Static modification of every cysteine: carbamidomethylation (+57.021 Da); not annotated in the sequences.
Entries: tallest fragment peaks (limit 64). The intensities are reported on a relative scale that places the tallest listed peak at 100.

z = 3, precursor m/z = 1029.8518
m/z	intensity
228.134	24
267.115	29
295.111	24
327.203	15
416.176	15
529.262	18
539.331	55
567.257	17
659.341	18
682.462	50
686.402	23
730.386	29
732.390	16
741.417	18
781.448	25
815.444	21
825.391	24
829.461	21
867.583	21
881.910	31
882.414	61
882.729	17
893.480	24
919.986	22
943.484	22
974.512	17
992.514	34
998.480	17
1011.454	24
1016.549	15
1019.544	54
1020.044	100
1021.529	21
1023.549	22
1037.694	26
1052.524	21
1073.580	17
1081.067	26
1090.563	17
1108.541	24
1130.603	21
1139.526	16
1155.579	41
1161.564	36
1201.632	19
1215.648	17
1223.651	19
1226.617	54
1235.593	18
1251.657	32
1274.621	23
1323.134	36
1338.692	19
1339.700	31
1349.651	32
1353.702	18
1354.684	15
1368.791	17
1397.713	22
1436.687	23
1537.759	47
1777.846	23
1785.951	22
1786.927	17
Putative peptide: M(ox)FSGFGGQVDFISGAAMSEDGLGKPIIALR (prob. 0.90)
Mods: oxidation on M1
Calculated monoisotopic mass: 3086.5205 Da
Intensity explained: 22%
Backbone bonds with an ion: 11 of 29
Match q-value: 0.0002
Order not fixed by the main ion series: M1-F2, G4-F5, G6-Q8, F11-I12, S13-M17, S18-D20, G21-L22, G23-K24, P25-R30
Peaks accounted for: internal-GLG (228.134), a2 (267.115), b2 (295.111), y6 (682.462), y14-H2O^2 (741.417), y8 (867.583), y18^2 (893.480), y20^2 (1023.549), y10 (1037.694), y21^2 (1081.067), y22^2 (1130.603), y25^2 (1251.657), y27^2 (1353.702), y13 (1368.791), y18 (1785.951)

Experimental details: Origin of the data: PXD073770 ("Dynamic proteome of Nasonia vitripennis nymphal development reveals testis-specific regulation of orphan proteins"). The sample derives from Nasonia vitripennis. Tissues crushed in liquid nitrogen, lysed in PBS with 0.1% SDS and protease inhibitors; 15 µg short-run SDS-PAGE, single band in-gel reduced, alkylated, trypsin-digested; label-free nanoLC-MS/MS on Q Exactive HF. Digestion protease: trypsin. Instrument: Q Exactive HF.